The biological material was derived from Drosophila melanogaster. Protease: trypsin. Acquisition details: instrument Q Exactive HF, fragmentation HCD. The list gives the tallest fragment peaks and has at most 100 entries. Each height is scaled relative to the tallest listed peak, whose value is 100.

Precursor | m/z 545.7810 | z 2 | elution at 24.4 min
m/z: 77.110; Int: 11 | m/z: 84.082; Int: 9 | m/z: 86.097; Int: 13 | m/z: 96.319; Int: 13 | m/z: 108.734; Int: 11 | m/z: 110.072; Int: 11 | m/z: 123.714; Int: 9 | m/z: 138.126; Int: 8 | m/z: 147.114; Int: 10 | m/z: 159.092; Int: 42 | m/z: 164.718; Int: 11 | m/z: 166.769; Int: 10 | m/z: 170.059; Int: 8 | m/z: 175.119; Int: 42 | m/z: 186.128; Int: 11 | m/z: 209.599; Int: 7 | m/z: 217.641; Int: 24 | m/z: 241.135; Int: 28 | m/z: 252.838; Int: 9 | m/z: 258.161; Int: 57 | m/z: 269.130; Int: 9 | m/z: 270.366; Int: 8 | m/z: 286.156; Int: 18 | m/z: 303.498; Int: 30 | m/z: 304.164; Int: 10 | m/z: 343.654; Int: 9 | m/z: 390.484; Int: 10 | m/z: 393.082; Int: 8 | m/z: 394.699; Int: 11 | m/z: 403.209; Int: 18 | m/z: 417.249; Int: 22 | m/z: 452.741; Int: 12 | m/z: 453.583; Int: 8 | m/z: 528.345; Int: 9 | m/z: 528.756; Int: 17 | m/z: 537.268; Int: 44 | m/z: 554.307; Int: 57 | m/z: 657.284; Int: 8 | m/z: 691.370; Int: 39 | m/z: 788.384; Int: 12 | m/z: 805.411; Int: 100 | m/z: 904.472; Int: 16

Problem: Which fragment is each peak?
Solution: 805.411 y6; 258.161 a2; 554.307 y4; 537.268 prec-17^2; 175.119 y1; 159.092 imm(W); 691.370 y5; 417.249 y3; 286.156 b2; 403.209 y6^2; 904.472 y7; 86.097 imm(L/I); 788.384 y6-17; 452.741 y7^2; 110.072 imm(H); 394.699 y6-17^2; 304.164 y2; 269.130 b4^2; 657.284 b5-17

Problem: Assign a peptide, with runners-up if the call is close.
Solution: WVNHHLER (0.99)

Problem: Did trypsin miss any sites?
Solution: There are none.

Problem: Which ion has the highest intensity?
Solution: The identity of the m/z 805.411 peak is y6: the last 6 residues (NHHLER), charge 1+.